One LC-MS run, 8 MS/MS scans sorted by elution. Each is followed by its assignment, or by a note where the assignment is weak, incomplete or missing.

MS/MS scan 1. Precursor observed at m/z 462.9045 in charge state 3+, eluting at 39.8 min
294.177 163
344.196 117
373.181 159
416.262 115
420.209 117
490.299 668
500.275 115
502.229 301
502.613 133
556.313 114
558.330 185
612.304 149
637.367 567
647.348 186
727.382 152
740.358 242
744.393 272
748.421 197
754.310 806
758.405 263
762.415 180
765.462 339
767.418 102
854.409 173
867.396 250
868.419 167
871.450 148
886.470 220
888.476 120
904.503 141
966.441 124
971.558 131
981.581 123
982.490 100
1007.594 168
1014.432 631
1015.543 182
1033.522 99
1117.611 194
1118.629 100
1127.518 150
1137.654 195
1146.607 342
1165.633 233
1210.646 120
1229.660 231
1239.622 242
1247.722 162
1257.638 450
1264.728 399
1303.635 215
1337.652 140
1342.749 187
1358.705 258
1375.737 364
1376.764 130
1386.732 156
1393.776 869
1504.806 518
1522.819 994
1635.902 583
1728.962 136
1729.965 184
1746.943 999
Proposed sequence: RTDEHDLM(+15.99)LLK
Confidence: fairly high
Mods: oxidation on M8; Protein match: Kallikrein-10 (KLK10, O43240); Residues: 132-142; Protein's organism: Homo sapiens
Peaks accounted for:
294.177 163 ?
344.196 117 ?
373.181 159 b3
416.262 115 ?
420.209 117 ?
490.299 668 ?
500.275 115 ?
502.229 301 b4
502.613 133 ?
556.313 114 ?
558.330 185 ?
612.304 149 ?
637.367 567 ?
647.348 186 ?
727.382 152 ?
740.358 242 ?
744.393 272 ?
748.421 197 y6
754.310 806 b6
758.405 263 ?
762.415 180 ?
765.462 339 ?
767.418 102 ?
854.409 173 ?
867.396 250 b7
868.419 167 ?
871.450 148 ?
886.470 220 ?
888.476 120 ?
904.503 141 ?
966.441 124 ?
971.558 131 ?
981.581 123 ?
982.490 100 ?
1007.594 168 ?
1014.432 631 b8
1015.543 182 ?
1033.522 99 ?
1117.611 194 ?
1118.629 100 ?
1127.518 150 b9
1137.654 195 ?
1146.607 342 ?
1165.633 233 ?
1210.646 120 ?
1229.660 231 ?
1239.622 242 ?
1247.722 162 ?
1257.638 450 ?
1264.728 399 ?
1303.635 215 ?
1337.652 140 ?
1342.749 187 ?
1358.705 258 ?
1375.737 364 ?
1376.764 130 ?
1386.732 156 ?
1393.776 869 ?
1504.806 518 ?
1522.819 994 ?
1635.902 583 ?
1728.962 136 ?
1729.965 184 ?
1746.943 999 ?

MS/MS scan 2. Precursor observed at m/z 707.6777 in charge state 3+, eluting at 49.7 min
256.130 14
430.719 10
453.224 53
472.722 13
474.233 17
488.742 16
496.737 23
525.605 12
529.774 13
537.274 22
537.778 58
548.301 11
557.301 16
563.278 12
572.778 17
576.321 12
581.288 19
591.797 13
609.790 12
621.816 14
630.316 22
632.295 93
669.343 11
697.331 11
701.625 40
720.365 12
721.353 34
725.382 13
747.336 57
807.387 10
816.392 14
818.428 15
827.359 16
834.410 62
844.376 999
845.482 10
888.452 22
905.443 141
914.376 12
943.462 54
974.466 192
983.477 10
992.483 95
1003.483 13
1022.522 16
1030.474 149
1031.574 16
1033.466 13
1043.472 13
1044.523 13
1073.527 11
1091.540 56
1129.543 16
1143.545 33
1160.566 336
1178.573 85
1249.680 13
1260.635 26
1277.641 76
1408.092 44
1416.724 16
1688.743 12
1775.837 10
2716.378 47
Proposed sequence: ALRTDYNASVSVPDSSGPER
Confidence: high
Mods: none; Protein match: Heterogeneous nuclear ribonucleoprotein K (HNRNPK, P61978); Residues: 67-86; Protein's organism: Homo sapiens
Peaks accounted for:
256.130 14 ?
430.719 10 ?
453.224 53 b8(2+)
472.722 13 ?
474.233 17 ?
488.742 16 ?
496.737 23 b9(2+)
525.605 12 ?
529.774 13 ?
537.274 22 b10-18(2+)
537.778 58 ?
548.301 11 ?
557.301 16 b5
563.278 12 ?
572.778 17 ?
576.321 12 ?
581.288 19 ?
591.797 13 ?
609.790 12 ?
621.816 14 ?
630.316 22 b12-18(2+)
632.295 93 y6
669.343 11 ?
697.331 11 ?
701.625 40 ?
720.365 12 b6
721.353 34 ?
725.382 13 ?
747.336 57 ?
807.387 10 ?
816.392 14 b7-18
818.428 15 ?
827.359 16 y8-17
834.410 62 b7
844.376 999 y8
845.482 10 ?
888.452 22 ?
905.443 141 b8
914.376 12 ?
943.462 54 ?
974.466 192 b9-18
983.477 10 ?
992.483 95 b9
1003.483 13 ?
1022.522 16 ?
1030.474 149 y10
1031.574 16 ?
1033.466 13 ?
1043.472 13 ?
1044.523 13 ?
1073.527 11 b10-18
1091.540 56 b10
1129.543 16 y11
1143.545 33 ?
1160.566 336 b11-18
1178.573 85 b11
1249.680 13 ?
1260.635 26 ?
1277.641 76 b12
1408.092 44 ?
1416.724 16 ?
1688.743 12 ?
1775.837 10 ?
2716.378 47 ?

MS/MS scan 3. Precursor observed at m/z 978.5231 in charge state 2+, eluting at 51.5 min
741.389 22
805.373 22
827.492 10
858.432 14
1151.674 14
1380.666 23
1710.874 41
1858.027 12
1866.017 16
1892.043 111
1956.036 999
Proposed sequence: M(+15.99)EIATKDPLNPIKQDVK
Confidence: low
Peaks accounted for:
741.389 22 ?
805.373 22 b7
827.492 10 y7
858.432 14 ?
1151.674 14 y10
1380.666 23 ?
1710.874 41 b15
1858.027 12 ?
1866.017 16 ?
1892.043 111 ?
1956.036 999 parent

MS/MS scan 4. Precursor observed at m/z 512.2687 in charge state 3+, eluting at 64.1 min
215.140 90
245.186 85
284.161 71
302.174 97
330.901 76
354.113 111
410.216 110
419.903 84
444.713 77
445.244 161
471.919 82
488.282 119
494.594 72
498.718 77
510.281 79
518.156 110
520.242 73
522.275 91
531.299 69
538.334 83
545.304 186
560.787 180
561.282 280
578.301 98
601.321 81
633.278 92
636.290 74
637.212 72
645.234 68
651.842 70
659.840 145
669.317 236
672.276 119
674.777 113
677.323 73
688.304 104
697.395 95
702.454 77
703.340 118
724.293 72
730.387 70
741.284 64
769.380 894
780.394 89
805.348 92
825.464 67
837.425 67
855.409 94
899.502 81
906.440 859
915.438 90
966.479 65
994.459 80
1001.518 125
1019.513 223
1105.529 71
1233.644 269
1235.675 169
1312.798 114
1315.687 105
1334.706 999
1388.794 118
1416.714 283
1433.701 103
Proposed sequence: SLTLTIHTSYVGSR
Confidence: fairly high
Mods: none; Protein match: Alpha-2-macroglobulin-like protein 1 (A2ML1, A8K2U0); Residues: 1346-1359; Protein's organism: Homo sapiens
Peaks accounted for:
215.140 90 int. LT
245.186 85 ?
284.161 71 b3-18
302.174 97 b3
330.901 76 ?
354.113 111 ?
410.216 110 ?
419.903 84 ?
444.713 77 y8-18(2+)
445.244 161 ?
471.919 82 ?
488.282 119 ?
494.594 72 ?
498.718 77 ?
510.281 79 ?
518.156 110 ?
520.242 73 ?
522.275 91 ?
531.299 69 ?
538.334 83 ?
545.304 186 ?
560.787 180 y10(2+)
561.282 280 ?
578.301 98 ?
601.321 81 ?
633.278 92 ?
636.290 74 ?
637.212 72 ?
645.234 68 ?
651.842 70 ?
659.840 145 ?
669.317 236 ?
672.276 119 ?
674.777 113 ?
677.323 73 ?
688.304 104 ?
697.395 95 ?
702.454 77 ?
703.340 118 ?
724.293 72 ?
730.387 70 ?
741.284 64 ?
769.380 894 y7
780.394 89 ?
805.348 92 ?
825.464 67 ?
837.425 67 ?
855.409 94 ?
899.502 81 ?
906.440 859 y8
915.438 90 ?
966.479 65 ?
994.459 80 ?
1001.518 125 y9-18
1019.513 223 y9
1105.529 71 ?
1233.644 269 y11
1235.675 169 ?
1312.798 114 ?
1315.687 105 ?
1334.706 999 y12
1388.794 118 ?
1416.714 283 ?
1433.701 103 ?

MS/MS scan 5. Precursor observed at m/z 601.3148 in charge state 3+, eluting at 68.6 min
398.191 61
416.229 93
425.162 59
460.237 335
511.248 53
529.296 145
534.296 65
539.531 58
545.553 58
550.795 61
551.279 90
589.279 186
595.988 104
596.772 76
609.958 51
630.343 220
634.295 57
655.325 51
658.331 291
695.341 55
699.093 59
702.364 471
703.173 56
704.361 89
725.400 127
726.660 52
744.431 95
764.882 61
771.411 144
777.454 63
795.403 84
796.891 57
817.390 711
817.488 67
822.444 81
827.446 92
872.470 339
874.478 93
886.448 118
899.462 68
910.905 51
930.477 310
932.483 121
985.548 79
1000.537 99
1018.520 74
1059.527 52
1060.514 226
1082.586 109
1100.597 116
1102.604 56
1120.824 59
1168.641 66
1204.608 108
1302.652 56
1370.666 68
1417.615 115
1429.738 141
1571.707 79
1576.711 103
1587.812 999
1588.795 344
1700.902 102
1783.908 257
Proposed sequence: TLTGKEIEIDIEPTDK
Confidence: high
Mods: none; Protein match: Ubiquitin-like protein NEDD8 (NEDD8, Q15843); Residues: 7-22; Protein's organism: Homo sapiens
Peaks accounted for:
398.191 61 ?
416.229 93 ?
425.162 59 ?
460.237 335 y4
511.248 53 ?
529.296 145 ?
534.296 65 ?
539.531 58 ?
545.553 58 ?
550.795 61 b10(2+)
551.279 90 ?
589.279 186 y5
595.988 104 ?
596.772 76 ?
609.958 51 ?
630.343 220 b6
634.295 57 ?
655.325 51 ?
658.331 291 ?
695.341 55 ?
699.093 59 ?
702.364 471 y6
703.173 56 ?
704.361 89 ?
725.400 127 ?
726.660 52 ?
744.431 95 ?
764.882 61 ?
771.411 144 ?
777.454 63 ?
795.403 84 ?
796.891 57 ?
817.390 711 y7
817.488 67 ?
822.444 81 ?
827.446 92 ?
872.470 339 b8
874.478 93 ?
886.448 118 ?
899.462 68 ?
910.905 51 ?
930.477 310 y8
932.483 121 ?
985.548 79 b9
1000.537 99 ?
1018.520 74 ?
1059.527 52 y9
1060.514 226 ?
1082.586 109 b10-18
1100.597 116 b10
1102.604 56 ?
1120.824 59 ?
1168.641 66 ?
1204.608 108 ?
1302.652 56 ?
1370.666 68 ?
1417.615 115 ?
1429.738 141 y12
1571.707 79 ?
1576.711 103 ?
1587.812 999 y14
1588.795 344 ?
1700.902 102 y15
1783.908 257 ?

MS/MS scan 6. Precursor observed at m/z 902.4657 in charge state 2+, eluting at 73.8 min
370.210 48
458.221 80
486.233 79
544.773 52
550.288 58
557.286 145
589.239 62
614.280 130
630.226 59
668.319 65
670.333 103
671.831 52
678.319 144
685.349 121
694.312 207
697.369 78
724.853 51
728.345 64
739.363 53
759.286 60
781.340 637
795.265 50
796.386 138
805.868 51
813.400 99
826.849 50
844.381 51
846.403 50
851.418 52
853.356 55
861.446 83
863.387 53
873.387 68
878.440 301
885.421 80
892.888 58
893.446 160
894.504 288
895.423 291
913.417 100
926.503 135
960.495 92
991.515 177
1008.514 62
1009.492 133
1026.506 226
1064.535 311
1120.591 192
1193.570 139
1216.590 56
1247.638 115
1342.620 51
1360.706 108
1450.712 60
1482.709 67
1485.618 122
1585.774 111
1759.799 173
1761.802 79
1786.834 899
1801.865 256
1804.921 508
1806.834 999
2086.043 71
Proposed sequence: QTDVLQQLSIQM(+15.99)ANAK
Confidence: fairly high
Mods: oxidation on M12; Protein match: Cytoplasmic dynein 1 heavy chain 1 (DYNC1H1, Q14204); Residues: 1850-1865; Protein's organism: Homo sapiens
Peaks accounted for:
370.210 48 ?
458.221 80 ?
486.233 79 ?
544.773 52 ?
550.288 58 ?
557.286 145 b5
589.239 62 ?
614.280 130 ?
630.226 59 ?
668.319 65 b6-17
670.333 103 ?
671.831 52 ?
678.319 144 y6
685.349 121 b6
694.312 207 ?
697.369 78 ?
724.853 51 ?
728.345 64 ?
739.363 53 ?
759.286 60 ?
781.340 637 ?
795.265 50 ?
796.386 138 b7-17
805.868 51 ?
813.400 99 b7
826.849 50 ?
844.381 51 ?
846.403 50 ?
851.418 52 ?
853.356 55 ?
861.446 83 ?
863.387 53 ?
873.387 68 ?
878.440 301 y8
885.421 80 ?
892.888 58 ?
893.446 160 parent-18(2+)
894.504 288 ?
895.423 291 ?
913.417 100 ?
926.503 135 b8
960.495 92 ?
991.515 177 y9
1008.514 62 ?
1009.492 133 ?
1026.506 226 ?
1064.535 311 ?
1120.591 192 ?
1193.570 139 ?
1216.590 56 ?
1247.638 115 y11
1342.620 51 ?
1360.706 108 y12
1450.712 60 ?
1482.709 67 ?
1485.618 122 ?
1585.774 111 ?
1759.799 173 ?
1761.802 79 ?
1786.834 899 ?
1801.865 256 ?
1804.921 508 ?
1806.834 999 ?
2086.043 71 ?

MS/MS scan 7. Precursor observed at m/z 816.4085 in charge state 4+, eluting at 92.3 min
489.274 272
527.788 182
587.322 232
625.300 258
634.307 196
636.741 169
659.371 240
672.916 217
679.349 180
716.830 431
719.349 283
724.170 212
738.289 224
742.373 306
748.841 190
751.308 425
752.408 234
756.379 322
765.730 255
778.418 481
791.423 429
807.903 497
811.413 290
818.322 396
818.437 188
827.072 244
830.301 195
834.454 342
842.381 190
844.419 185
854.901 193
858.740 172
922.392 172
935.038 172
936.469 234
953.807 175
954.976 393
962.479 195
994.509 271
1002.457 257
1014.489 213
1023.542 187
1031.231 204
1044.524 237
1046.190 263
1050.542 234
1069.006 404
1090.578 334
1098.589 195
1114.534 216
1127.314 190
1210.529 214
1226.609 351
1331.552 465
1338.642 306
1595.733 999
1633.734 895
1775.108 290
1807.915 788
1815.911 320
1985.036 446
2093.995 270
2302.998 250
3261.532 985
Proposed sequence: QEGGPFKAPTIETVVLYTGETPSEQDQGKR
Confidence: low
Peaks accounted for:
489.274 272 ?
527.788 182 ?
587.322 232 ?
625.300 258 ?
634.307 196 ?
636.741 169 ?
659.371 240 ?
672.916 217 ?
679.349 180 ?
716.830 431 y13(2+)
719.349 283 ?
724.170 212 ?
738.289 224 ?
742.373 306 ?
748.841 190 ?
751.308 425 ?
752.408 234 ?
756.379 322 ?
765.730 255 ?
778.418 481 ?
791.423 429 ?
807.903 497 ?
811.413 290 ?
818.322 396 ?
818.437 188 ?
827.072 244 ?
830.301 195 ?
834.454 342 b16(2+)
842.381 190 ?
844.419 185 ?
854.901 193 y15(2+)
858.740 172 ?
922.392 172 ?
935.038 172 ?
936.469 234 ?
953.807 175 ?
954.976 393 ?
962.479 195 ?
994.509 271 ?
1002.457 257 ?
1014.489 213 ?
1023.542 187 ?
1031.231 204 ?
1044.524 237 y9
1046.190 263 ?
1050.542 234 b20-18(2+)
1069.006 404 y19(2+)
1090.578 334 ?
1098.589 195 ?
1114.534 216 ?
1127.314 190 ?
1210.529 214 ?
1226.609 351 ?
1331.552 465 ?
1338.642 306 ?
1595.733 999 y14
1633.734 895 ?
1775.108 290 ?
1807.915 788 y16
1815.911 320 ?
1985.036 446 ?
2093.995 270 ?
2302.998 250 ?
3261.532 985 ?

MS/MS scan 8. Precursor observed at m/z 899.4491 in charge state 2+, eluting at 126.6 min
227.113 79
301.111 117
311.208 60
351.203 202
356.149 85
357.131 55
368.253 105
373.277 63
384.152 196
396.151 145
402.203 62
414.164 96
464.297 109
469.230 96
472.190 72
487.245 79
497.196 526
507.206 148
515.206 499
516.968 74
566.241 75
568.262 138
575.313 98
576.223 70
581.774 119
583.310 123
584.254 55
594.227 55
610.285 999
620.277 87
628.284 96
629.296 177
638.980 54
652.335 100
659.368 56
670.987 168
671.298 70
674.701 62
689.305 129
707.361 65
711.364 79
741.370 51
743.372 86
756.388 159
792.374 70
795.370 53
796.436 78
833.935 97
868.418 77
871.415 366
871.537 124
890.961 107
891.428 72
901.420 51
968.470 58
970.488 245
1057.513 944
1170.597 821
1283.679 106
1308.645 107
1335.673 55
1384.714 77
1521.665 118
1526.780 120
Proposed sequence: (+42.01)-AEGNTLISVDYEIFGK
Confidence: high
Mods: acetylation on the N-terminus; Protein match: Acylphosphatase-1 (ACYP1, P07311); Residues: 2-17; Protein's organism: Homo sapiens
Peaks accounted for:
227.113 79 ?
301.111 117 int. EGN
311.208 60 ?
351.203 202 y3
356.149 85 ?
357.131 55 ?
368.253 105 ?
373.277 63 ?
384.152 196 ?
396.151 145 b4-18
402.203 62 ?
414.164 96 b4
464.297 109 ?
469.230 96 ?
472.190 72 ?
487.245 79 ?
497.196 526 b5-18
507.206 148 int. VDYE
515.206 499 b5
516.968 74 ?
566.241 75 ?
568.262 138 ?
575.313 98 y5-18
576.223 70 ?
581.774 119 ?
583.310 123 ?
584.254 55 ?
594.227 55 ?
610.285 999 b6-18
620.277 87 ?
628.284 96 b6
629.296 177 ?
638.980 54 ?
652.335 100 ?
659.368 56 ?
670.987 168 ?
671.298 70 ?
674.701 62 ?
689.305 129 ?
707.361 65 ?
711.364 79 ?
741.370 51 b7
743.372 86 ?
756.388 159 y6
792.374 70 ?
795.370 53 ?
796.436 78 ?
833.935 97 ?
868.418 77 ?
871.415 366 y7
871.537 124 ?
890.961 107 ?
891.428 72 ?
901.420 51 ?
968.470 58 ?
970.488 245 y8
1057.513 944 y9
1170.597 821 y10
1283.679 106 y11
1308.645 107 ?
1335.673 55 ?
1384.714 77 y12
1521.665 118 ?
1526.780 120 ?

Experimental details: The sample under study is from Homo sapiens. Experimental condition: material: esophageal biopsy. Enzymatic digestion was performed using trypsin. Source instrument: timsTOF Pro 2.